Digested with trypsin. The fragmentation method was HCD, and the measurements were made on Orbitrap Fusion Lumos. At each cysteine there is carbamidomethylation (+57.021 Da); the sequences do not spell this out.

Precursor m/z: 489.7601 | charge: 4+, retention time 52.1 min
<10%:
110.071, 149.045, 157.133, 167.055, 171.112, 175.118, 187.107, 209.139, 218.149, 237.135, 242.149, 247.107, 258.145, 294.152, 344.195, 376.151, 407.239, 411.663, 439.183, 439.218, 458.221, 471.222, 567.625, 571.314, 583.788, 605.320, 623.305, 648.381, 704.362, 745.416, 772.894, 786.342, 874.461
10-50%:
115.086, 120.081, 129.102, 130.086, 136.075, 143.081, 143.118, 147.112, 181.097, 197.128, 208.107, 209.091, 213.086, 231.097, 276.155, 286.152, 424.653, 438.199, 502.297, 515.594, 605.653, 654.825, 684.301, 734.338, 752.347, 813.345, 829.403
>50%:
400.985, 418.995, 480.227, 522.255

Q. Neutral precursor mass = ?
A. Subtract 1.00728 from the m/z and multiply the result by 4: 1955.011 Da.

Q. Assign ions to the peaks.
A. y1 +K 147.11, y2 +A 218.15, y6 502.30, y8 +DK 745.42, y9 +E 874.46, y11 2+ +YE 583.79, y13 2+ +AA 654.83, y14 2+ +V 704.36, y15 2+ +H 772.89, y15 3+ 515.59, y17 3+ +GV 567.63, y18 3+ +L 605.32, b2 +AA 143.08, b7 648.38, y1-H2O 129.10, y1-NH3 130.09, a2 115.09, int(ALG) 242.15, int(LGVH) 407.24, imm H 110.07, imm Y 136.08, y18 3+ isotope 605.65

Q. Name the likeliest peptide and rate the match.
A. AALGVHVAAYEEDKAAAAAK (confident, 99%)

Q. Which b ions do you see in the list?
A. b2 and b7.